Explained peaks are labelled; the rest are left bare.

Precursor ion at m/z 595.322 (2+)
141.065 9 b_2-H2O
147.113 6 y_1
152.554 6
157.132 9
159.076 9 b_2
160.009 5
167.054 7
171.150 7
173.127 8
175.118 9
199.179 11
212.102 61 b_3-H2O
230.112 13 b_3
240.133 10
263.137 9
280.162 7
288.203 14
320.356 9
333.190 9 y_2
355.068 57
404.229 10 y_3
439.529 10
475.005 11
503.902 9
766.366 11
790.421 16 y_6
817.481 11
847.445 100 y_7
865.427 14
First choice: GTALGWTVAWK (confidence 0.99)
Mods: none | Calculated mass: 1188.6291 Da | Cleavages seen: 7 of 10 | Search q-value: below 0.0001 | Specificity: one end was not made by the enzyme | Order not shown by the fragments: G1-T2, W6-V8

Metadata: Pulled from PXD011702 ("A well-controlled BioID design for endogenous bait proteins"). The sample under study is from Homo sapiens. Sample conditions: strain: HCT116; material: cells; treatment: doxorubicin and biotin; dose: doxorubicin 1 µM; biotin 50 µM; time: 24 h; medium: McCoy's 5A with dialyzed FBS; extract: streptavidin enrichment of biotinylated proteins. Digested with trypsin. Run on Q Exactive. Note that fragments of known charge are reported as if singly charged.